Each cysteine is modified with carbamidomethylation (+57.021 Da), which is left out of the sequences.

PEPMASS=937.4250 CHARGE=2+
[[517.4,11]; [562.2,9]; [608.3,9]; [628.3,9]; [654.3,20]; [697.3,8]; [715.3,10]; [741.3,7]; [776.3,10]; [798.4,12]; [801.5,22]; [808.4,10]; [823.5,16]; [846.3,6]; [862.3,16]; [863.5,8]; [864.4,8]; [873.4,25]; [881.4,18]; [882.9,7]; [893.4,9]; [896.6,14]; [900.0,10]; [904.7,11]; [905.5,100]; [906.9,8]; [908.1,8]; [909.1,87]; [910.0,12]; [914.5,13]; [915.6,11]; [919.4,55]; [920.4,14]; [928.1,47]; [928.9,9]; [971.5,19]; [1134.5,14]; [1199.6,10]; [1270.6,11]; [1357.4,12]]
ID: FMGEM(+15.99)QYGLFHGEGVR
Confidence: 90%
Alternative assignments: FM(+15.99)GEMQYGLFHGEGVR, probability 10%
Modifications: oxidation on M5
Calculated mass: 1872.8287 Da
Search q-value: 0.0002
Measured neutral mass: 1872.835 Da
Order taken from the database: G3-Q6, G12-R16
Fragment assignments, assuming the first:
ion	m/z
parent-18(2+)	928.1
y7	801.5
y6	654.3
y9	971.5
y10	1134.5
y8	914.5
b11	1357.4
y14(2+)	798.4
y5	517.4
y15(2+)	864.4

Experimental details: Data were collected with CID fragmentation on Orbitrap Fusion ETD. Low-resolution MS/MS; allow 0.5 m/z on fragment masses. The peptides are synthetic standards.